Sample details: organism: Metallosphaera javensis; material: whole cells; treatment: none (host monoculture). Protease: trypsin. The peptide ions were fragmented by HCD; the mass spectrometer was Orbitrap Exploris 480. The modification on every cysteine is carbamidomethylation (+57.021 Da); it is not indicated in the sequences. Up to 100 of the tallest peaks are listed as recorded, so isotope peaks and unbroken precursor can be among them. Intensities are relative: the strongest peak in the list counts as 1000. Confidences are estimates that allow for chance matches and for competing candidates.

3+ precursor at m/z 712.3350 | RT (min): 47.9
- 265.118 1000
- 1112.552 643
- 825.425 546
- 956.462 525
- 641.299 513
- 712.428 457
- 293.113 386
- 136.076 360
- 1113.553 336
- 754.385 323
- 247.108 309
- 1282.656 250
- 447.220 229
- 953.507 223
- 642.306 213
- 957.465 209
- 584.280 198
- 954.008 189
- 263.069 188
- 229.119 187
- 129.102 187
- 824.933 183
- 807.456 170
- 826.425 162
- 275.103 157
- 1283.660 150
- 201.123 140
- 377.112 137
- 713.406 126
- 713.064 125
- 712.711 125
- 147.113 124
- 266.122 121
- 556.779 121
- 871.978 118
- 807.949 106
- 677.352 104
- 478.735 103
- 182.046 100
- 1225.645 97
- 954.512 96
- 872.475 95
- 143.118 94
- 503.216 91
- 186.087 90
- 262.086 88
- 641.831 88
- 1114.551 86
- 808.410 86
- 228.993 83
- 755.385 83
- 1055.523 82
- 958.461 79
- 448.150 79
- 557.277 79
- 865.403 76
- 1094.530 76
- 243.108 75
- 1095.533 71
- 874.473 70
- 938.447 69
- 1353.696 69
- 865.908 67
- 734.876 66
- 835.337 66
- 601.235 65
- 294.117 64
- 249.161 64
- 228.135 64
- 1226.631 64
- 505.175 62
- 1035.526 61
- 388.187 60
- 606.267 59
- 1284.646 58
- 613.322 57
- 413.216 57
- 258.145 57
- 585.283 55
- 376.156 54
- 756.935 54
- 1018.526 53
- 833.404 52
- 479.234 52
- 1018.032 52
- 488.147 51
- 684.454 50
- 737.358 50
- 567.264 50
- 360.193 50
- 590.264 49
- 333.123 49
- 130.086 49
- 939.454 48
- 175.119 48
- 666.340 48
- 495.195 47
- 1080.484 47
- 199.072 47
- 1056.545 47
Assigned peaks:
129.102 y1-H2O
130.086 y1-NH3
136.076 Y immonium
147.113 y1
186.087 internal NA
201.123 internal ID-CO
228.135 internal GIG
229.119 internal ID
243.108 internal NAG
258.145 y2-H2O
262.086 internal M[+15.9949]N
263.069 internal DM[+15.9949]
265.118 a2
266.122 a2 isotope
275.103 b2-H2O
293.113 b2
294.117 b2 isotope
333.123 internal M[+15.9949]NA
376.156 internal IDM[+15.9949]
377.112 internal DM[+15.9949]N
388.187 b3-H2O
413.216 y8++
447.220 y4
448.150 internal DM[+15.9949]NA
478.735 y9++
479.234 y9++ isotope
503.216 b4-H2O
556.779 y11++
557.277 y11++ isotope
584.280 y5
585.283 y5 isotope
613.322 y12++
641.299 y6
641.831 y13++
642.306 y6 isotope
677.352 y14++
737.358 y7-NH3
754.385 y7
755.385 y7 isotope
825.425 y8
826.425 y8 isotope
833.404 y17-CH4SO++
835.337 b7-H2O
865.403 y17++
865.908 y17++ isotope
938.447 y9-H2O
939.454 y9-H2O isotope
956.462 y9
957.465 y9 isotope
958.461 y9 2nd isotope
1055.523 y10
1094.530 y11-H2O
1095.533 y11-H2O isotope
1112.552 y11
1113.553 y11 isotope
1114.551 y11 2nd isotope
1225.645 y12
1282.656 y13
1283.660 y13 isotope
1353.696 y14
Putative IDs: {"EYIDM[+15.9949]NAGIGVMALGHGNEK": "confident"}
Mods: oxidation on M5
Elemental formula: C90H143N25O31S2
Share of listed intensity explained: 71%
Bond coverage: 14 of 19
Measured neutral mass: 2133.983 Da
Order not fixed by the main ion series: E1-Y2, D4-N6, G17-E19